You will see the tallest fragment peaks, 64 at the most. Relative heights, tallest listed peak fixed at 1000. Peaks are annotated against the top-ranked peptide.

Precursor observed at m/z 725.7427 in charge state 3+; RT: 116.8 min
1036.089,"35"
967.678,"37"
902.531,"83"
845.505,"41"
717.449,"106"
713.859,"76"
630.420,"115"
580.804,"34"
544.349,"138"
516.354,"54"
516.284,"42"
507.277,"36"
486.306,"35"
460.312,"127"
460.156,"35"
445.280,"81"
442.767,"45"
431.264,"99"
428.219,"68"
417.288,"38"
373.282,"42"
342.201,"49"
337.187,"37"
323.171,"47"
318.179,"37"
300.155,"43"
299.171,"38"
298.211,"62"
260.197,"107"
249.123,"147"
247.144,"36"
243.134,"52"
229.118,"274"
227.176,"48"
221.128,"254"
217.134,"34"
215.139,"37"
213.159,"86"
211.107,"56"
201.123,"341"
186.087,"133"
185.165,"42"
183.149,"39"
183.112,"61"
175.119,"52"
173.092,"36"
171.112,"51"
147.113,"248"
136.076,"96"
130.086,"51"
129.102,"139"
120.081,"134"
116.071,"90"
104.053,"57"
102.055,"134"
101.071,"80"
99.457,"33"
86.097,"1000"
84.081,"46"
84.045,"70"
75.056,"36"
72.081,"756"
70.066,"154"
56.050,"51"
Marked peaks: 147.113 = y1 | 260.197 = y2 | 373.282 = y3 | 460.312 = y4 | 630.420 = y6 | 717.449 = y7 | 845.505 = y8 | 902.531 = y9 | 229.118 = b2 | 300.155 = b3 | 516.284 = b9^2+ | 580.804 = b10^2+ | 129.102 = y1-H2O | 130.086 = y1-NH3 | 442.767 = y9-H2O^2+ | 211.107 = b2-H2O | 507.277 = b9-H2O^2+ | 102.055 = a1 | 201.123 = a2 | 171.112 = int. VA | 185.165 = int. LV-CO | 186.087 = int. GQ | 213.159 = int. LV | 215.139 = int. EL-CO | 227.176 = int. LI | 243.134 = int. EL | 299.171 = int. LGQ | 342.201 = int. LVE | 486.306 = int. KPFL | 70.066 = imm P | 72.081 = imm V | 84.045 = imm E-H2O | 84.081 = imm K-NH3 | 86.097 = imm L/I | 101.071 = imm Q | 104.053 = imm M | 120.081 = imm F
Possible peptides:
* EVAM(ox)KPFLVELGQSGISLIK [99%]
Modifications: oxidation on M4 | Formula: C99H167N23O29S | Monoisotopic mass: 2174.2021 Da | From protein: Alanine--tRNA ligase (ALA1, J9VWG2) | Position in protein: 839-858 | Organism: Cryptococcus neoformans | Neutral mass: 2174.206 Da | Residues whose order the peaks leave open: E1-V2, M4-V9, G15-I16

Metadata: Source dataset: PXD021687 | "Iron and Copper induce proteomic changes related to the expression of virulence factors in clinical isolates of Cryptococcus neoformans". Origin (species): Cryptococcus neoformans VNI. Conditions of this sample: strain: clinical isolate 2807 (VNI); material: cytoplasmic protein extract of yeast cells; medium: minimal medium. Digestion of the proteins employed trypsin. Instrument = Q Exactive HF.